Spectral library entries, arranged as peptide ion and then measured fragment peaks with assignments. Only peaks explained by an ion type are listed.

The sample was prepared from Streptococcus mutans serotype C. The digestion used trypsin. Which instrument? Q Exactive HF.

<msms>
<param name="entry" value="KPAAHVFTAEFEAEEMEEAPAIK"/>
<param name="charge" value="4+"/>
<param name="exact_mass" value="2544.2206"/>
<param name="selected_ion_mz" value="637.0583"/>
<mz_values>428.287 757.406 628.366 1052.549 600.326 526.777 664.834 888.448 499.323 700.353 505.286 1017.496 751.415 260.198 282.181 923.505 348.157 476.264 604.358 764.862 1328.651 240.133</mz_values>
<intensity_values>100 62 51 50 43 41 39 37 34 26 22 21 12 11 10 9 9 9 9 9 8 8</intensity_values>
<annotation>"y4" "y7" "y6" "b10" "b11^2" "b10^2" "b12^2" "y8" "y5" "b13^2" "b5" "y9" "b7" "y2" "internal PAI" "b9" "internal AEF" "internal PAAHV" "b6" "b14^2" "b12" "internal PAA"</annotation>
</msms>
Reliability: fairly confident, 90%